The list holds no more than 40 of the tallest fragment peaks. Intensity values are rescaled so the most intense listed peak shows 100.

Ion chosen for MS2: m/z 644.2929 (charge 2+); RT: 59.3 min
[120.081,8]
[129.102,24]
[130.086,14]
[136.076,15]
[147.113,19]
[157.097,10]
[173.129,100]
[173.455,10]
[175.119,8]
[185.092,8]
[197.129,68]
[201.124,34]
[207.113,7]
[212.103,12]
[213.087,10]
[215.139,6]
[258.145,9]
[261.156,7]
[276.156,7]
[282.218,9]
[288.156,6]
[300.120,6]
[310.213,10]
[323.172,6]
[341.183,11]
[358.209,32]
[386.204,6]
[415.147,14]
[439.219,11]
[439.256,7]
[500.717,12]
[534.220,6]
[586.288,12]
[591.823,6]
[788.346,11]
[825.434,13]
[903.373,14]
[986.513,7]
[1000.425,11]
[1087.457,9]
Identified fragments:
147.113  y1 +K
276.156  y2 +E
439.219  y3 +Y
586.288  y4 +F
788.346  y6 +SD
903.373  y7 +D
1000.425  y8 +P
500.717  y8²⁺
1087.457  y9 +S
201.124  b2 +SI
288.156  b3 +S
129.102  y1-H2O
130.086  y1-NH3
258.145  y2-H2O
173.129  a2
157.097  int SP-CO
185.092  int SP
213.087  int PD
300.120  int SPD
415.147  int PDSD
120.081  imm F
136.076  imm Y
Proposed sequence: SISPDSDFYEK
Assignment confidence: near certain
Modifications: none
Chemical formula: C57H82N12O22
Explained intensity: 61%
Backbone bonds with an ion: 8 of 10
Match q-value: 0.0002
Protein: Autotransporter beta-domain protein (HMPREF0397_1283, D5RDJ8)
Neutral mass: 1286.571 Da

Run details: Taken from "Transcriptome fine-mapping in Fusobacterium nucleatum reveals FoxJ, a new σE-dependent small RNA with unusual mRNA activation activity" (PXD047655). The sample was sourced from Fusobacterium nucleatum subsp. nucleatum ATCC 23726. Sample conditions: strain: ATCC 23726; material: cells; genome: NZ_CP028109.1. Digestion protease: trypsin. Instrument and fragmentation method: Orbitrap Fusion, HCD.